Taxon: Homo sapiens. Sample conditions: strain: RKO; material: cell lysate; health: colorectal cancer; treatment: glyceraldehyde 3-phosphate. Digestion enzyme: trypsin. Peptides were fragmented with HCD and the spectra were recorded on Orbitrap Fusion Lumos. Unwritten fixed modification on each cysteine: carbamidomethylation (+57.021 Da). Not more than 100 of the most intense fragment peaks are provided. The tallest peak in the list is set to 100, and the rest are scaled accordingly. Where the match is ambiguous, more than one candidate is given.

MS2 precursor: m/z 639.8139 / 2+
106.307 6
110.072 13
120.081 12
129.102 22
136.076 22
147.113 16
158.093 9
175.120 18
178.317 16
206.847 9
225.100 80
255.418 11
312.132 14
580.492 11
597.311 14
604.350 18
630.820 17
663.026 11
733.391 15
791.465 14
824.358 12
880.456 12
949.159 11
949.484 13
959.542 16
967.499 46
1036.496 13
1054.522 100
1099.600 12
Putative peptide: SHSSFQ[Deamidated]ASLTGR
Match confidence: high
Lower-ranked matches: none found
Calculated mass: 1277.6000 Da | Share of listed intensity explained: 60% | From protein: Transmembrane protein 214 (TMEM214, Q6NUQ4) | Residues: 503-514 | Organism: Homo sapiens | Observed mass: 1277.613 Da | Residues whose order the peaks leave open: S1-H2, A7-G11
What each peak is: 110.07 [immonium H] | 120.08 [immonium F] | 158.09 [y1-NH3] | 175.12 [y1] | 225.10 [b2] | 312.13 [b3] | 604.35 [y6] | 733.39 [y7] | 880.46 [y8] | 949.48 [y9-H2O] | 967.50 [y9] | 1054.52 [y10]